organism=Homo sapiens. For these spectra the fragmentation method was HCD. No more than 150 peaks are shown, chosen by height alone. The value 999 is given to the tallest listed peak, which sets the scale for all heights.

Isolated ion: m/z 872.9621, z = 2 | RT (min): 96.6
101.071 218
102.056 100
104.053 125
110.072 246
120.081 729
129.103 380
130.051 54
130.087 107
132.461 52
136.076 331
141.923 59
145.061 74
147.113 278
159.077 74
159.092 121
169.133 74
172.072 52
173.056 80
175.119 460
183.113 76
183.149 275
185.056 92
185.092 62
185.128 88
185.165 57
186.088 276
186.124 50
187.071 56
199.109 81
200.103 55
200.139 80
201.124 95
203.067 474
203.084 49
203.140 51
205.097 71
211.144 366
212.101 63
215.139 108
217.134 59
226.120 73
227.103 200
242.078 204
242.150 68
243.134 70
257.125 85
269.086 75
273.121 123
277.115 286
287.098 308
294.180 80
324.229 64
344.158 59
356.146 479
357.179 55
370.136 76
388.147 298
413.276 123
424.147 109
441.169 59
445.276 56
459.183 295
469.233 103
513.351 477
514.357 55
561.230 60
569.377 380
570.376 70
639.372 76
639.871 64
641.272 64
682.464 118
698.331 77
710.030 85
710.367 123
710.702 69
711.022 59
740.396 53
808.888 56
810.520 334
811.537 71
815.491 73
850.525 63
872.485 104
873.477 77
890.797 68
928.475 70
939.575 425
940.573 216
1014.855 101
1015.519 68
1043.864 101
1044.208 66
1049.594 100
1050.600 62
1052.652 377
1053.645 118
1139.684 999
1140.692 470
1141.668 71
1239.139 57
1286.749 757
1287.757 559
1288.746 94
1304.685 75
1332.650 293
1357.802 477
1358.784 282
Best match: DSGQAFSLEQLRPLLA
Certainty: almost certain
Competing matches: n/a
Mods: none
Chemical formula: C77H125N21O25
Calculated mass: 1743.9155 Da
Intensity explained: 56%
Protein's organism: Homo sapiens
Measured neutral mass: 1743.910 Da
Order taken from the database: D1-S2, G3-Q4, P13-L14, L15-A16
Peak annotations:
101.071,Q immonium
102.056,E immonium
120.081,F immonium
145.061,int(SG)
183.113,int(SL-H2O)
183.149,int(PL-CO)
185.056,b2-H2O
185.128,y2-H2O
186.088,int(GQ)
200.103,int(QA)
201.124,int(SL)
203.067,b2
203.140,y2
211.144,int(PL)
215.139,int(LE-CO)
242.078,b3-H2O
242.150,int(QL)
243.134,int(LE)
257.125,int(GQA)
273.121,int(SGQ)
324.229,int(PLL)
344.158,int(SGQA)
370.136,b4-H2O
388.147,b4
413.276,y4
441.169,b5-H2O
459.183,b5
569.377,y5
570.376,y5+i
682.464,y6
810.520,y7
939.575,y8
940.573,y8+i
1052.652,y9
1139.684,y10
1140.692,y10+i
1286.749,y11
1287.757,y11+i
1332.650,b12
1357.802,y12